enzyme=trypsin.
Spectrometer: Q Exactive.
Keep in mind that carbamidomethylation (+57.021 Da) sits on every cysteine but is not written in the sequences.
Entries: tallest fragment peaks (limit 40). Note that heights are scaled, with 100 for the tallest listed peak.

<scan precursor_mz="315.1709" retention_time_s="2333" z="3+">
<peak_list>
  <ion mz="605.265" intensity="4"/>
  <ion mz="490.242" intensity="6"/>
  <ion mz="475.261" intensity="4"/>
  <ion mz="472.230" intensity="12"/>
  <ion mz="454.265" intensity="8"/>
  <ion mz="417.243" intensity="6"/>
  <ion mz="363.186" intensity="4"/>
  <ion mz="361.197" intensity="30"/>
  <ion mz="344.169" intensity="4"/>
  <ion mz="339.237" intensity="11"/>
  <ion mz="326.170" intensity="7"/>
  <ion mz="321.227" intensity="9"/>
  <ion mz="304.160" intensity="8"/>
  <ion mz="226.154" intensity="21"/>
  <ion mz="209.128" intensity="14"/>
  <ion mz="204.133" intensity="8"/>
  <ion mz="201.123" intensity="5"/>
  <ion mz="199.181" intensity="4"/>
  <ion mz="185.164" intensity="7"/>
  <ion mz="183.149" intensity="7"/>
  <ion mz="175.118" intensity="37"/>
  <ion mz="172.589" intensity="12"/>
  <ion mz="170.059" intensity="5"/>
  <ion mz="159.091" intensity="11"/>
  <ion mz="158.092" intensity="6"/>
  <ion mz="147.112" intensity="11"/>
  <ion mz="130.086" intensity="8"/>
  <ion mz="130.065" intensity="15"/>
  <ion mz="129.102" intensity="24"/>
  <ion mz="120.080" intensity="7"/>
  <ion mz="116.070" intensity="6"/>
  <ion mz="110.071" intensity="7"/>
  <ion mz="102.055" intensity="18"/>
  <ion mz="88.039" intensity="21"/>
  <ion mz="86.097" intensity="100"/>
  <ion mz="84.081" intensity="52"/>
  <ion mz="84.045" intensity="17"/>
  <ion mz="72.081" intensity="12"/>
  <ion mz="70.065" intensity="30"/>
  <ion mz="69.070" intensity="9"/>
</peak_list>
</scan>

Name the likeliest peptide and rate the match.
KPIDEWR (almost certain, 99%)

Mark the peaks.
70.065 P immonium | 84.045 E-H2O immonium | 84.081 K-NH3 immonium | 86.097 L/I immonium | 88.039 D immonium | 102.055 E immonium | 158.092 y1-NH3 | 159.091 W immonium | 172.589 y2-NH3++ | 175.118 y1 | 209.128 b2-NH3 | 226.154 b2 | 321.227 b3-H2O | 326.170 internal PID | 339.237 b3 | 344.169 y2-NH3 | 361.197 y2 | 454.265 b4 | 472.230 y3-H2O | 490.242 y3 | 605.265 y4

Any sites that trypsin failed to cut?
Missed sites: 0.

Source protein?
MFI2 (MEDL_31881, A0A8S3SAT8), residues 532 to 538.

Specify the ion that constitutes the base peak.
m/z 86.097 = L/I immonium; the immonium ion of leucine or isoleucine.

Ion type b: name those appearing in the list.
b2, b3 and b4.